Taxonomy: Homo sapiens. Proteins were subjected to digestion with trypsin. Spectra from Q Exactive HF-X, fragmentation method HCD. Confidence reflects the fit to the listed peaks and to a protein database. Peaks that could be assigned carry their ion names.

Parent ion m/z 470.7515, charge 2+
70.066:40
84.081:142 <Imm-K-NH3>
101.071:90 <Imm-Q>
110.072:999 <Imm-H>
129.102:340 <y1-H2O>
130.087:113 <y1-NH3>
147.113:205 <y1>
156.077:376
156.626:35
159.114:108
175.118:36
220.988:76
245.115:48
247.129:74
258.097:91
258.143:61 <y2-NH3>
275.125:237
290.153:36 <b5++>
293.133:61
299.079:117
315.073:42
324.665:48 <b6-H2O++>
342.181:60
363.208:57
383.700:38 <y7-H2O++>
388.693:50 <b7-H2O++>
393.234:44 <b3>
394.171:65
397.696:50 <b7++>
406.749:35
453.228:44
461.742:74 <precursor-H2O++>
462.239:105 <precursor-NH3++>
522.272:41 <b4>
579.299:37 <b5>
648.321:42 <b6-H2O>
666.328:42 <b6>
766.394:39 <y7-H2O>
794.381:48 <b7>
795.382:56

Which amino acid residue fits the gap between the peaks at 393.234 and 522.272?
The distance between the peaks is 129.038, which fits the residue mass of glutamate (E), 129.043.

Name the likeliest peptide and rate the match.
RVHEGSQK, probability 99%

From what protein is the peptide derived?
TBC1 domain family member 4 (TBC1D4, O60343), residues 325 to 332.